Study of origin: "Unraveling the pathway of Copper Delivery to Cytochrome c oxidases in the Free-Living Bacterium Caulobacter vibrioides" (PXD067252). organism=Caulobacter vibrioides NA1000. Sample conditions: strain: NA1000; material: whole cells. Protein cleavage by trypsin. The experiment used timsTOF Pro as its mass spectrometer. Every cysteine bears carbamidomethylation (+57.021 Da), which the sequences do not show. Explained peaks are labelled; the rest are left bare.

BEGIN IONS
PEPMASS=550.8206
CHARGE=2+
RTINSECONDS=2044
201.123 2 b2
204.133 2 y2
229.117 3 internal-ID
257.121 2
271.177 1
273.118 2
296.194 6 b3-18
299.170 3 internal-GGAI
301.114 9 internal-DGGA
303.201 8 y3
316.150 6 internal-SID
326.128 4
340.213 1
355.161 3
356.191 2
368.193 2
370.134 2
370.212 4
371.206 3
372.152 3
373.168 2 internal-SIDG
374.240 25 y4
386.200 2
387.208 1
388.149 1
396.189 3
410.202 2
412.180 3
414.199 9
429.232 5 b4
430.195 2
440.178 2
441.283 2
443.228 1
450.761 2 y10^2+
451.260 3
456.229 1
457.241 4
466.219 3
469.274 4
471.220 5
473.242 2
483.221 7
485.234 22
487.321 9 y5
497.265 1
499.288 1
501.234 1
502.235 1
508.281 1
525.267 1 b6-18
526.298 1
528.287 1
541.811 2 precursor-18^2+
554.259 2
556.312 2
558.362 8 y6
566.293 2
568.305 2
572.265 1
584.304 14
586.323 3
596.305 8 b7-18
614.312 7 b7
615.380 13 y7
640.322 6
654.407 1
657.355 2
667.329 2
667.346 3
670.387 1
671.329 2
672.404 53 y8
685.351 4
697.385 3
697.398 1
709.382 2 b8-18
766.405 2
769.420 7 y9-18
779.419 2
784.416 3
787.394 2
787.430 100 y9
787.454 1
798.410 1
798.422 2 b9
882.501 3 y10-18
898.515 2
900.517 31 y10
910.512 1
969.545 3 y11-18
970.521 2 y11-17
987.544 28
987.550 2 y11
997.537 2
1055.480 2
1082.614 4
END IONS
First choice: LSIDGGAIAVGK (high)
PTMs: none; Monoisotopic mass: 1099.6237 Da; Backbone bonds with an ion: 10 of 11; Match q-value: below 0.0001; Protein's organism: Caulobacter vibrioides; Neutral mass: 1099.627 Da